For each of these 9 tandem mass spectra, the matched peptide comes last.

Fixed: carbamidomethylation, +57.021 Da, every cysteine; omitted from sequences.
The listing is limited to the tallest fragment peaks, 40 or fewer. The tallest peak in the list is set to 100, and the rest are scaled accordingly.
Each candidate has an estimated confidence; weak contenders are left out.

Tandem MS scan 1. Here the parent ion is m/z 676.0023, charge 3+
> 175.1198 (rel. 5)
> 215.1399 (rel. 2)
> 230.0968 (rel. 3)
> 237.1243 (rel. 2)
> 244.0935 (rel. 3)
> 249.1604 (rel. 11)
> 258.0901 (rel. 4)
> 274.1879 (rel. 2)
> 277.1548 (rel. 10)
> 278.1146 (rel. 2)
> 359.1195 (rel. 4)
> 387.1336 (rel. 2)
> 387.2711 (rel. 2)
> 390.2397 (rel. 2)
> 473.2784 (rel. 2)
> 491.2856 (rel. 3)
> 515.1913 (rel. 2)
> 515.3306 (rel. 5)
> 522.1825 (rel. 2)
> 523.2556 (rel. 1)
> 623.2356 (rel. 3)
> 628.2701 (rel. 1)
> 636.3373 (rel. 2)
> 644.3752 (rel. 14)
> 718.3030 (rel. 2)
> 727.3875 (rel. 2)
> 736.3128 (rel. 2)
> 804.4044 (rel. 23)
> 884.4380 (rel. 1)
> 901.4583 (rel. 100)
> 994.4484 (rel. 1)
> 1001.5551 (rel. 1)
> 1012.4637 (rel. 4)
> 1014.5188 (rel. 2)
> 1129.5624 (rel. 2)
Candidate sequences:
1. YLLTYNEDIPCEQLVR - 99%
Chemical formula: C90H140N22O29S
From protein: Proteasome subunit alpha type (BJF96_g8002, A0A2J8FMZ3)
Peak annotations: 175.1198 -> y1; 215.1399 -> LT internal; 230.0968 -> PC-28 internal; 244.0935 -> NE internal; 249.1604 -> a2; 258.0901 -> PC internal; 274.1879 -> y2; 277.1548 -> b2; 278.1146 -> YN internal; 359.1195 -> NED internal; 387.1336 -> PCE internal; 387.2711 -> y3; 390.2397 -> b3; 473.2784 -> b4-18; 491.2856 -> b4; 515.1913 -> PCEQ internal; 515.3306 -> y4; 522.1825 -> YNED internal; 636.3373 -> b5-18; 644.3752 -> y5; 804.4044 -> y6; 884.4380 -> y7-17; 901.4583 -> y7; 994.4484 -> b8-18; 1012.4637 -> b8; 1129.5624 -> y9

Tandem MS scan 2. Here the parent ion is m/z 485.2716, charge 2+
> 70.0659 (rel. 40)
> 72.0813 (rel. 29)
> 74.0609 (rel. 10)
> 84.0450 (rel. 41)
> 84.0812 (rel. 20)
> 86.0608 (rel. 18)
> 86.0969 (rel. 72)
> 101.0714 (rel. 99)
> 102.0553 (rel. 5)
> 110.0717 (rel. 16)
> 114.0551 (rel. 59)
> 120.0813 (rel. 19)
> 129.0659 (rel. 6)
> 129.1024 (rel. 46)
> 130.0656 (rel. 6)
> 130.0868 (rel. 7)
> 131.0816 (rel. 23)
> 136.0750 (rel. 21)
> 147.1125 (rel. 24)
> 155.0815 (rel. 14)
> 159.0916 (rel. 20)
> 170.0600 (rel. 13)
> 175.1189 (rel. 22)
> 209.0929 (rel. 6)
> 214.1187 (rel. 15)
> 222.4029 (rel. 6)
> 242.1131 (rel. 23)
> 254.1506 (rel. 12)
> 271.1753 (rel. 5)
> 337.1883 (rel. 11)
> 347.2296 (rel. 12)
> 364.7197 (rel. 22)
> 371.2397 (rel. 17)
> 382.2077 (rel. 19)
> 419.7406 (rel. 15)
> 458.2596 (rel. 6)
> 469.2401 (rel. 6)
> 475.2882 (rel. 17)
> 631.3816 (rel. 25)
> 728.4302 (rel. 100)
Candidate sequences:
1. [Acetyl]-AQPGVQSLK - 99%
Chemical formula: C42H72N12O14
From protein: Ras-like protein (RAC1, W8RD46)
Peak annotations: 70.0659 -> imm(P); 72.0813 -> imm(V); 84.0450 -> imm(Q-17); 84.0812 -> imm(K-17); 86.0608 -> a1; 86.0969 -> imm(L/I); 101.0714 -> imm(Q); 114.0551 -> b1; 129.1024 -> y1-18; 130.0868 -> y1-17; 147.1125 -> y1; 155.0815 -> PG internal; 214.1187 -> a2; 242.1131 -> b2; 254.1506 -> PGV internal; 347.2296 -> y3; 364.7197 -> y7^2+; 382.2077 -> QPGV internal; 419.7406 -> y8-18^2+; 458.2596 -> y4-17; 469.2401 -> PGVQS internal; 475.2882 -> y4; 631.3816 -> y6; 728.4302 -> y7

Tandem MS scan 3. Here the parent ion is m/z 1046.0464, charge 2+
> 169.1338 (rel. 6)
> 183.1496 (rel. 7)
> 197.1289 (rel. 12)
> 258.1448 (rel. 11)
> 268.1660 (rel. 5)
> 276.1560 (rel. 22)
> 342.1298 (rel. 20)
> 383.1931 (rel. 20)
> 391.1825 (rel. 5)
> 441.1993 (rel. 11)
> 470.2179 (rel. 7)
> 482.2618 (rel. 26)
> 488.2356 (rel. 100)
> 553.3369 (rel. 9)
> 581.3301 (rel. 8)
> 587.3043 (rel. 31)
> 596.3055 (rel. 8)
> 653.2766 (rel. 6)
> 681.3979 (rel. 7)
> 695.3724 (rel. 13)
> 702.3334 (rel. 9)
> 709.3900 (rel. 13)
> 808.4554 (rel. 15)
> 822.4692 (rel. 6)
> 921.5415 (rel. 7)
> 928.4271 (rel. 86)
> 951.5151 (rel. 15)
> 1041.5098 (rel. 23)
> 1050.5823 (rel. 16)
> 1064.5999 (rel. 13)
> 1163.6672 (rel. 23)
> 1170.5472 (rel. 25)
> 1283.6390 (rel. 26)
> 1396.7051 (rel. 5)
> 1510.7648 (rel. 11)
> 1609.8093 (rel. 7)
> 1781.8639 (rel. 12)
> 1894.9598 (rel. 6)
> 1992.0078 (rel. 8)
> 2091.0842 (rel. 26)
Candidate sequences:
1. VPIGDVNLLEIPEDVPDEK - 99%
Chemical formula: C93H151N21O33
From protein: Alcohol dehydrogenase-like N-terminal domain-containing protein (BJF96_g962, A0A2J8EAS2)
Peak annotations: 169.1338 -> a2; 197.1289 -> b2; 258.1448 -> y2-18; 268.1660 -> PIG internal; 276.1560 -> y2; 342.1298 -> PED internal; 383.1931 -> PIGD internal; 391.1825 -> y3; 441.1993 -> PEDV internal; 482.2618 -> b5; 488.2356 -> y4; 553.3369 -> a6; 581.3301 -> b6; 587.3043 -> y5; 596.3055 -> PIGDVN internal; 653.2766 -> PEDVPD internal; 695.3724 -> b7; 702.3334 -> y6; 808.4554 -> b8; 921.5415 -> b9; 928.4271 -> y8; 1041.5098 -> y9; 1050.5823 -> b10; 1163.6672 -> b11; 1170.5472 -> y10; 1283.6390 -> y11; 1510.7648 -> y13; 1894.9598 -> y17; 1992.0078 -> y18; 2091.0842 -> p

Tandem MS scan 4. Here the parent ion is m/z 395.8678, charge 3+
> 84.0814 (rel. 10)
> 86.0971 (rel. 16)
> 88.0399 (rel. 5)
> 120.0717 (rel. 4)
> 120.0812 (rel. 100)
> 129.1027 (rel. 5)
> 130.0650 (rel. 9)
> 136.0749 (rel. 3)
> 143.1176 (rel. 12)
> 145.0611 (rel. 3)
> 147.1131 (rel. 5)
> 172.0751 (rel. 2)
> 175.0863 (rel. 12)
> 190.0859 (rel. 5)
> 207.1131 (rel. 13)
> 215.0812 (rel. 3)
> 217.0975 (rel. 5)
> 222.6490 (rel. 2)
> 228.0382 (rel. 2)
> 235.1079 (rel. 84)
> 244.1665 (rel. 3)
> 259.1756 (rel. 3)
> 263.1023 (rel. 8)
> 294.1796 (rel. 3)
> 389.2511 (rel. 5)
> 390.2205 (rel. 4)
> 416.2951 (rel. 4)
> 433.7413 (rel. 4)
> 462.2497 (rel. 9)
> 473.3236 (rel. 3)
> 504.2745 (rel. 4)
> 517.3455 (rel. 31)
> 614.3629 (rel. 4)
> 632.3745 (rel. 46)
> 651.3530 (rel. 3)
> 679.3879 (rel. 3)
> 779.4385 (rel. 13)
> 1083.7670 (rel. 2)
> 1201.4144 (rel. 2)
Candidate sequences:
1. DFGSFDTLRK - 99%
Chemical formula: C53H80N14O17
Peak annotations: 84.0814 -> imm(K-17); 86.0971 -> imm(L/I); 88.0399 -> a1; 120.0812 -> imm(F); 129.1027 -> y1-18; 145.0611 -> GS internal; 147.1131 -> y1; 235.1079 -> a2; 259.1756 -> y4^2+; 263.1023 -> b2; 390.2205 -> y6^2+; 416.2951 -> y3; 433.7413 -> y7^2+; 462.2497 -> y8^2+; 517.3455 -> y4; 614.3629 -> y5-18; 632.3745 -> y5; 779.4385 -> y6

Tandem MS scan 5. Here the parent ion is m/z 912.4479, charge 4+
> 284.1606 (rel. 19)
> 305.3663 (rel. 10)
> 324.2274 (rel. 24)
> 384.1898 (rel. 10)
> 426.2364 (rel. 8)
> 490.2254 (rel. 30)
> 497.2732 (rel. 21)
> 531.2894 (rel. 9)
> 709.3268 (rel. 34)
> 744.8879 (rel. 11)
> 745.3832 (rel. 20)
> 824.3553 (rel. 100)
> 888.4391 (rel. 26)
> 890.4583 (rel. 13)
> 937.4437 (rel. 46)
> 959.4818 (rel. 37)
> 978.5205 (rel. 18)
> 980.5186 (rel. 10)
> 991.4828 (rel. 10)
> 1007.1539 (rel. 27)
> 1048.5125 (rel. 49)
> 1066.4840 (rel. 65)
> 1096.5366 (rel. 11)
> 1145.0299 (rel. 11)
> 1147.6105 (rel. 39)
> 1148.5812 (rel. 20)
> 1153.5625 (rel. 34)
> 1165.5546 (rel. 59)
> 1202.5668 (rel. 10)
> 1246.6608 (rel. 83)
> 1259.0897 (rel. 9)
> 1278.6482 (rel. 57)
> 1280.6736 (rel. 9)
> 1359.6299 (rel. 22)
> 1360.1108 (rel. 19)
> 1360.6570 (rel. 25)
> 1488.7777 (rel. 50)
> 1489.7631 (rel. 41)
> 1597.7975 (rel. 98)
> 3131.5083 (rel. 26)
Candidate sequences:
1. ATGATLLSTLSDLNGDEKFDPAYLGHAEEVVQER - 90%
Chemical formula: C158H248N42O57
From protein: T-complex protein 1 subunit alpha (BJF96_g3606, A0A2J8D5K4)
Peak annotations: 384.1898 -> b5-18; 497.2732 -> b6-18; 531.2894 -> y4; 888.4391 -> y7; 959.4818 -> y8; 1007.1539 -> y27^3+; 1096.5366 -> y9; 1145.0299 -> y20^2+; 1153.5625 -> y10; 1359.6299 -> y24^2+; 1597.7975 -> y14

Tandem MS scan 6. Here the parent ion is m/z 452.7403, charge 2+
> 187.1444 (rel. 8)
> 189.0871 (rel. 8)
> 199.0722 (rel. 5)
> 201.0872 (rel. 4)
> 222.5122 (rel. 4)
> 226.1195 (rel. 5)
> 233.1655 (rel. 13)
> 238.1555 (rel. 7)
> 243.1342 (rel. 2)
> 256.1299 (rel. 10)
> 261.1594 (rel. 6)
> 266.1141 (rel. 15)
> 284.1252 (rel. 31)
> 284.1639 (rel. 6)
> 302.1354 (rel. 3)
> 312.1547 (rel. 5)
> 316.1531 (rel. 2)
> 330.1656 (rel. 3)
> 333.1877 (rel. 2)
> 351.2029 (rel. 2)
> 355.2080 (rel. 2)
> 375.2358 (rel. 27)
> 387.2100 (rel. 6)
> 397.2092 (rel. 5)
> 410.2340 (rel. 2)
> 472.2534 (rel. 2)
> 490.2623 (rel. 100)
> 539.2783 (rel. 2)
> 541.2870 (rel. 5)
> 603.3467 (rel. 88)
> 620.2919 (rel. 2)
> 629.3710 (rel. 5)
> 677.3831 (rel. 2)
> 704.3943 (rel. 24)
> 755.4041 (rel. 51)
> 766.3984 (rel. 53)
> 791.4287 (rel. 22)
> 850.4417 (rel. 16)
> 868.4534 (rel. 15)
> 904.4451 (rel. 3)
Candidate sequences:
1. [Acetyl]-ASTIDSLR - 99%
Chemical formula: C37H65N11O15
From protein: Translocase of outer membrane 40 kDa subunit (BJF96_g6014, A0A2J8DV97)
Peak annotations: 189.0871 -> ST internal; 201.0872 -> b2; 284.1252 -> b3-18; 302.1354 -> b3; 312.1547 -> TID-18 internal; 316.1531 -> IDS internal; 330.1656 -> TID internal; 375.2358 -> y3; 387.2100 -> y7-18^2+; 397.2092 -> b4-18; 472.2534 -> y4-18; 490.2623 -> y4; 603.3467 -> y5; 704.3943 -> y6; 791.4287 -> y7

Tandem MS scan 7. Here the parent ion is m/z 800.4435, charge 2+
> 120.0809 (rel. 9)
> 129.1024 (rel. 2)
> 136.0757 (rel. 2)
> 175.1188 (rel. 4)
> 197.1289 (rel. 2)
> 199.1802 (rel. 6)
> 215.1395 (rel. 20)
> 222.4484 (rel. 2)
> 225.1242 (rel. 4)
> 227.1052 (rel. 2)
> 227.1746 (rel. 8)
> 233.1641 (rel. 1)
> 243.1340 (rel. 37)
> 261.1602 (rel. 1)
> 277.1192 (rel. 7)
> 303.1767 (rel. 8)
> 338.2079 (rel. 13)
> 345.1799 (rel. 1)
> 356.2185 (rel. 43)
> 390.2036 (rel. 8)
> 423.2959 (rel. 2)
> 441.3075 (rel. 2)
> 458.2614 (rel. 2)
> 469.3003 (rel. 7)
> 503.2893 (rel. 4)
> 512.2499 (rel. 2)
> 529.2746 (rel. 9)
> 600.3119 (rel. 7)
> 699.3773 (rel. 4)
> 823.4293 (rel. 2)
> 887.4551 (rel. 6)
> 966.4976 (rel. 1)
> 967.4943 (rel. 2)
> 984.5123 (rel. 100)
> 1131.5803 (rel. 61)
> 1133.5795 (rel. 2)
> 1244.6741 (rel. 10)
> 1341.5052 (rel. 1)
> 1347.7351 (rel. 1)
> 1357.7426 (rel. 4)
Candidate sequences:
1. EILIFPSTVAPEQR - 99%
Chemical formula: C73H118N18O22
Peak annotations: 120.0809 -> imm(F); 175.1188 -> y1; 199.1802 -> IL-28 internal; 215.1395 -> a2; 225.1242 -> b2-18; 227.1746 -> IL internal; 233.1641 -> IF-28 internal; 243.1340 -> b2; 261.1602 -> IF internal; 303.1767 -> y2; 338.2079 -> b3-18; 356.2185 -> b3; 441.3075 -> a4; 469.3003 -> b4; 512.2499 -> y4-17; 529.2746 -> y4; 600.3119 -> y5; 699.3773 -> y6; 887.4551 -> y8; 966.4976 -> y9-18; 967.4943 -> y9-17; 984.5123 -> y9; 1131.5803 -> y10; 1244.6741 -> y11; 1357.7426 -> y12

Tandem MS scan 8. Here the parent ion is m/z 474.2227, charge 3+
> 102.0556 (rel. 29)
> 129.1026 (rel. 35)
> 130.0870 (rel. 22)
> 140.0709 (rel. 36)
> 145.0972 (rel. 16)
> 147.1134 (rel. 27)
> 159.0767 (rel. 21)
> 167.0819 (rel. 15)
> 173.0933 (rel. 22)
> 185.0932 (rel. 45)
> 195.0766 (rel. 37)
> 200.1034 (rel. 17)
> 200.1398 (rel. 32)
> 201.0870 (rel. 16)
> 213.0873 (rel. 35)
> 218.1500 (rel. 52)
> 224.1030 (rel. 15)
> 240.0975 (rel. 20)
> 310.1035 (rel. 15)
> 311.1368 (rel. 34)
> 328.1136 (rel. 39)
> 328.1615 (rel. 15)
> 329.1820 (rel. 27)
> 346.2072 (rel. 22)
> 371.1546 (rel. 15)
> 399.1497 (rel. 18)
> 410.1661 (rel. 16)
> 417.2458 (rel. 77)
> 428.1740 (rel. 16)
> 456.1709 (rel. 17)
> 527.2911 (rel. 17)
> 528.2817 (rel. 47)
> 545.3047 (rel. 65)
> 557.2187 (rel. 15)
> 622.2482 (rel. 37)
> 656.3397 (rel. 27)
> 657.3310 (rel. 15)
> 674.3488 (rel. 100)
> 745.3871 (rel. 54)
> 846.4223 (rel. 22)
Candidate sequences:
1. ETDAGTTAEQAQAK - 99%
Chemical formula: C56H93N17O26
From protein: ACB domain-containing protein (BJF96_g2366, A0A2J8D346)
Peak annotations: 102.0556 -> a1; 129.1026 -> y1-18; 130.0870 -> y1-17; 145.0972 -> TA-28 internal; 147.1134 -> y1; 159.0767 -> GT internal; 173.0933 -> TA internal; 200.1034 -> QA internal; 200.1398 -> y2-18; 201.0870 -> AE internal; 213.0873 -> b2-18; 218.1500 -> y2; 328.1136 -> b3-18; 328.1615 -> QAQ internal; 329.1820 -> y3-17; 346.2072 -> y3; 399.1497 -> b4-18; 417.2458 -> y4; 456.1709 -> b5-18; 528.2817 -> y5-17; 545.3047 -> y5; 557.2187 -> b6-18; 656.3397 -> y6-18; 657.3310 -> y6-17; 674.3488 -> y6; 745.3871 -> y7; 846.4223 -> y8

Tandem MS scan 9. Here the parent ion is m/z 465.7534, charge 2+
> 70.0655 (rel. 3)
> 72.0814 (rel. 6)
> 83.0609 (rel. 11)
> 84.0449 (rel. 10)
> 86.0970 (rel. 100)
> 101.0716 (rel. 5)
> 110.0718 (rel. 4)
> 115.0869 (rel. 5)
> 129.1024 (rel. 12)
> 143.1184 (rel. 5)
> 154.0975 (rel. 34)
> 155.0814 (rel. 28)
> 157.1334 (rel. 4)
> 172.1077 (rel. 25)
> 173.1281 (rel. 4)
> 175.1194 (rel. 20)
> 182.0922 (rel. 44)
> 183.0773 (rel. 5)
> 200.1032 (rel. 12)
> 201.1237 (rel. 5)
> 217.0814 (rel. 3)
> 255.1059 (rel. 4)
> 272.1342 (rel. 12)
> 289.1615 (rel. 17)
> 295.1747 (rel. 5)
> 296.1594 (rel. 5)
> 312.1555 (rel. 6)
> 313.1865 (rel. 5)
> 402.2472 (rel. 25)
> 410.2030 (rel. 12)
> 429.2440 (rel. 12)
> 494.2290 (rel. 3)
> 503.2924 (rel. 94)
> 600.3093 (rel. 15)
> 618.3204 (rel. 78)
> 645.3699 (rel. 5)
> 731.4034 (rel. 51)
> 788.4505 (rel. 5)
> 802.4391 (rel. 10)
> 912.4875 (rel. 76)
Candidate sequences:
1. QALDTLNR - 99%
Chemical formula: C38H67N13O14
Peak annotations: 84.0449 -> imm(Q-17); 86.0970 -> imm(L/I); 101.0716 -> a1; 172.1077 -> a2; 175.1194 -> y1; 182.0922 -> b2-18; 183.0773 -> b2-17; 200.1032 -> b2; 217.0814 -> DT internal; 272.1342 -> y2-17; 289.1615 -> y2; 295.1747 -> b3-18; 296.1594 -> b3-17; 313.1865 -> b3; 402.2472 -> y3; 410.2030 -> b4-18; 503.2924 -> y4; 600.3093 -> y5-18; 618.3204 -> y5; 731.4034 -> y6; 802.4391 -> y7

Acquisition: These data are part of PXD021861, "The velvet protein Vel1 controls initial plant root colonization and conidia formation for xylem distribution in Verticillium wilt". The biological source of the sample is Verticillium dahliae JR2. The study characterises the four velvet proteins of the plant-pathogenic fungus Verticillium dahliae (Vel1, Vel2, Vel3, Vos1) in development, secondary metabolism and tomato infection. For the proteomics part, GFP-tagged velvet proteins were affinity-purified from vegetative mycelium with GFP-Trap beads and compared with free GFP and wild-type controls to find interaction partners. The digestion used trypsin. Which instrument? Q Exactive HF. Peaks come from MaxQuant's processed lists, in which most multiply charged fragments are given as 1+.